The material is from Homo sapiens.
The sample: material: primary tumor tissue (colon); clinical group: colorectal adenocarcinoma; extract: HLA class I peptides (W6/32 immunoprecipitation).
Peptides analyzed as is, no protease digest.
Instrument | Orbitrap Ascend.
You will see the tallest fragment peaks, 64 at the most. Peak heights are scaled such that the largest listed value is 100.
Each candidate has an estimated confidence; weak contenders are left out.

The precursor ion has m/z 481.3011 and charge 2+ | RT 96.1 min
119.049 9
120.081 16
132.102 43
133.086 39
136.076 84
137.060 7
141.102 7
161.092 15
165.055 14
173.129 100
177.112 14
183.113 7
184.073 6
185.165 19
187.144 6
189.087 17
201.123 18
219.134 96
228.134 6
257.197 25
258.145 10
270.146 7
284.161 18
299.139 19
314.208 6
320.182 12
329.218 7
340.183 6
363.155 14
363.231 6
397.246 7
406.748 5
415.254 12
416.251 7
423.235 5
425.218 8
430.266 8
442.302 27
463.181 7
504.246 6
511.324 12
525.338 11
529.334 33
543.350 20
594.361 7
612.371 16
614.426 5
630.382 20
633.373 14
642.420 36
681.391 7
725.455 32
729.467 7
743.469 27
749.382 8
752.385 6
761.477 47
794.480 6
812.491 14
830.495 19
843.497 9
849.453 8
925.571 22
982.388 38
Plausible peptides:
1. SIKSLITSI | secure, 99%
PTMs: none | Error: +2.2 ppm | Cleavages seen: 7 of 8 | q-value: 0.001 | Species: Homo sapiens | Residues the ladder does not order: S1-I2
Fragment matches:
m/z 173.129: a2
m/z 219.134: y2
m/z 761.477: y7
m/z 132.102: y1
m/z 642.420: b6
m/z 529.334: b5
m/z 725.455: b7-H2O
m/z 743.469: b7
m/z 442.302: int. IKSL
m/z 830.495: b8
m/z 201.123: b2
m/z 189.087: int. TS
m/z 161.092: int. TS-CO
m/z 812.491: b8-H2O
m/z 415.254: y4-H2O
m/z 511.324: b5-H2O
m/z 320.182: y3
m/z 416.251: b4
m/z 329.218: b3
m/z 183.113: b2-H2O
m/z 314.208: int. SLI
m/z 363.231: b7-H2O++
m/z 406.748: b8-H2O++
m/z 614.426: a6